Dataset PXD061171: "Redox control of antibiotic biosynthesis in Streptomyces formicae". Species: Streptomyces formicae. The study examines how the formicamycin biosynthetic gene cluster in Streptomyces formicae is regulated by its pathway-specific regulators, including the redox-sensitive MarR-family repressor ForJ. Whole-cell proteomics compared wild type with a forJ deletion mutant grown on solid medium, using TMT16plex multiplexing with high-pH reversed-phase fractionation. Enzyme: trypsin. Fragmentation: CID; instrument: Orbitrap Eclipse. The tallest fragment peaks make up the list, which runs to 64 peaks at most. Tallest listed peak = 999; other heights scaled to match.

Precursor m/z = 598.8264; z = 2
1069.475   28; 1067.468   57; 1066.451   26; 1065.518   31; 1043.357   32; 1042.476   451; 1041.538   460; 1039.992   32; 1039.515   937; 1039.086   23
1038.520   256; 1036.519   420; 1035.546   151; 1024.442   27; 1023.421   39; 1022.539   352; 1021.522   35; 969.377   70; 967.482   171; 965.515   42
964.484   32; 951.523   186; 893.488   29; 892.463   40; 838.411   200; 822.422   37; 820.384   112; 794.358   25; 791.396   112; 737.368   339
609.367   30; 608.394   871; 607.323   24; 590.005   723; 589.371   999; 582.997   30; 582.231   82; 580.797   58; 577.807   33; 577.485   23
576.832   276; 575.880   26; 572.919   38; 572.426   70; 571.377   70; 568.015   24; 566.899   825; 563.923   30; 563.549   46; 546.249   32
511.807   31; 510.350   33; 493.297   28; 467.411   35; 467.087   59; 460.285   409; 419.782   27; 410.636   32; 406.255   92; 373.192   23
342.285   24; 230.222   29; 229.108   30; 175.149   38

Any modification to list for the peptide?
Yes, it bears a TMTpro tag on the N-terminus.

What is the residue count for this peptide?
The peptide is 8 residues long.

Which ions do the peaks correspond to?
460.29	y4+
791.40	y7+
406.26	b1+
493.30	b2+
737.37	b4+
838.41	b5+
951.52	b6+
1022.54	b7+
820.38	b5-H2O+

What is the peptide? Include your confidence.
(+304.21)-TSDETLAR, 99%

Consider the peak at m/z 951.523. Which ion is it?
Assignment for m/z 951.523: b6+, i.e. the first 6 residues (TSDETL), charge 1+.

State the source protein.
3-hydroxybutyryl-CoA dehydrogenase, 3-hydroxyacyl-CoA dehydrogenase (KY5_5502, A0A291QFE2), residues 158 to 165.

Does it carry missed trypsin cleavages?
No.

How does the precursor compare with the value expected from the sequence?
The calculated m/z equals 598.8257; accordingly, the error equals +1.1 ppm.